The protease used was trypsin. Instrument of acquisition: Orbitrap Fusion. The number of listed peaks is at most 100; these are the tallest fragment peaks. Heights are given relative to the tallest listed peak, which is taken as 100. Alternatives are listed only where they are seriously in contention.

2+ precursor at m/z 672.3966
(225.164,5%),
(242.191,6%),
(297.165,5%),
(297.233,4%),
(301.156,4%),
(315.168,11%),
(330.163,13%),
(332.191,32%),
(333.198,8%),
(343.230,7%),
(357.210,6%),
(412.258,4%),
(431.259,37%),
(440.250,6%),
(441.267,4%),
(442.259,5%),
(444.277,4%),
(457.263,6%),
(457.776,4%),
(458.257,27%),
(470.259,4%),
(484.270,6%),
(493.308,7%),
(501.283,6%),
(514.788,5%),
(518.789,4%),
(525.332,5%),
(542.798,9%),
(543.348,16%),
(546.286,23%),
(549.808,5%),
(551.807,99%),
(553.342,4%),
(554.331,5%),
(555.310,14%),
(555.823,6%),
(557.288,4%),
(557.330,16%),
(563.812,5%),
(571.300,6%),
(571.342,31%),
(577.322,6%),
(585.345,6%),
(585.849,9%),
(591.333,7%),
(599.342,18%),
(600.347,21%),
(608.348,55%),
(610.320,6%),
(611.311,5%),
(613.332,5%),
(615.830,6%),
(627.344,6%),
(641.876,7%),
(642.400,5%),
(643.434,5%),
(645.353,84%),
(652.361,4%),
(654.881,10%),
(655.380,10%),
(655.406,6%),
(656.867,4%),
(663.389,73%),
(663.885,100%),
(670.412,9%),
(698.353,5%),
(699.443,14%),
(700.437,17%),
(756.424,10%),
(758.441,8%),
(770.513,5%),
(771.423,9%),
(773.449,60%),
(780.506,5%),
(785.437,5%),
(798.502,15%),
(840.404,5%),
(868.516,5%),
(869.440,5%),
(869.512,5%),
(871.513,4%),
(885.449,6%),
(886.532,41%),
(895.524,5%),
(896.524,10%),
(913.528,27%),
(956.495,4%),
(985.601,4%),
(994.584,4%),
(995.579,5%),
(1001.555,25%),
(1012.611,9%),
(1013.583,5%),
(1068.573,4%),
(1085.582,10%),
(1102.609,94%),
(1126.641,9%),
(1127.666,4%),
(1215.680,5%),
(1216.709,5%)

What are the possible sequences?
KITDLKVDVNAK (confidence 0.99)

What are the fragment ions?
[(332.191, "y3+"), (431.259, "y4+"), (546.286, "y5+"), (645.353, "y6+"), (773.449, "y7+"), (886.532, "y8+"), (1001.555, "y9+"), (501.283, "y9++"), (1102.609, "y10+"), (551.807, "y10++"), (1215.680, "y11+"), (608.348, "y11++"), (343.230, "b3+"), (458.257, "b4+"), (571.342, "b5+"), (699.443, "b6+"), (798.502, "b7+"), (913.528, "b8+"), (457.263, "b8++"), (1126.641, "b10+"), (599.342, "b11++"), (315.168, "y3-NH3+"), (627.344, "y6-H2O+"), (756.424, "y7-NH3+"), (868.516, "y8-H2O+"), (869.512, "y8-NH3+"), (1085.582, "y10-NH3+"), (542.798, "y10-H2O++"), (440.250, "b4-H2O+"), (895.524, "b8-H2O+"), (994.584, "b9-H2O+"), (995.579, "b9-NH3+"), (555.310, "b10-NH3++"), (543.348, "a5+"), (770.513, "a7+"), (663.389, "precursor-H2O++"), (663.885, "precursor-NH3++"), (330.163, "int(ITD)"), (357.210, "int(DLK)")]

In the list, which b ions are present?
b3, b4, b5, b6, b7, b8, b10 and b11.

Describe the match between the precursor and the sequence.
Expected m/z 672.3983; deviation -2.5 ppm.